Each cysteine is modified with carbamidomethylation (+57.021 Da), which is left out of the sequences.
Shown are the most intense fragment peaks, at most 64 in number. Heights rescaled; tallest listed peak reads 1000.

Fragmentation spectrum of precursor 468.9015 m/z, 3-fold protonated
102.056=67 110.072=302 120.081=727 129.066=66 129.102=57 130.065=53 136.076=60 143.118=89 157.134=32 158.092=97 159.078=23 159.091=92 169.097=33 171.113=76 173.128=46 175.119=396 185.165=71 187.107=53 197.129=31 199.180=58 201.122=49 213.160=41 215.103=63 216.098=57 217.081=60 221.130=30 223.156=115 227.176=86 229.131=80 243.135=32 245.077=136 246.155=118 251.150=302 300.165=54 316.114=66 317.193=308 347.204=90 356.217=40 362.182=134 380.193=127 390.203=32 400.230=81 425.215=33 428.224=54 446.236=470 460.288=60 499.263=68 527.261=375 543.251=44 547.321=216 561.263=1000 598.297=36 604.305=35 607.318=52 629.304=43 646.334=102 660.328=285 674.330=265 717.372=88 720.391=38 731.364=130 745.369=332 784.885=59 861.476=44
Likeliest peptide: HLEFFAVDEAAR
Confidence in the match: 0.99
Modifications: none | Chemical formula: C64H93N17O19 | Monoisotopic mass: 1403.6834 Da | Precursor mass error: -0.5 ppm | Explained intensity: 79% | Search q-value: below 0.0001 | Protein match: Aminoglycoside phosphotransferase domain-containing protein (FRAAL5329, Q0REZ0) | Location: 221-232 | Precursor neutral mass: 1403.683 Da
Labelled peaks: y5 = 561.263; imm(F) = 120.081; y4 = 446.236; y1 = 175.119; b4 = 527.261; b6 = 745.369; y3 = 317.193; imm(H) = 110.072; b2 = 251.150; y6 = 660.328; b5 = 674.330; int DE = 245.077; b3-18 = 362.182; y7 = 731.364; b3 = 380.193; y2 = 246.155; a2 = 223.156; a5 = 646.334; y1-17 = 158.092; int AV-28 = 143.118; a6 = 717.372; y2-17 = 229.131; int AV = 171.113; a4 = 499.263; imm(E) = 102.056; int DEA = 316.114; int VD = 215.103; int DE-28 = 217.081; y4-18 = 428.224; y3-17 = 300.165; int VD-28 = 187.107; y5-18 = 543.251; int LEF = 390.203; int LE = 243.135

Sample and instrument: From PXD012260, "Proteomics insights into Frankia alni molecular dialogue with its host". The sample derives from Frankia alni ACN14a. Enzyme: trypsin. Instrument used: Q Exactive.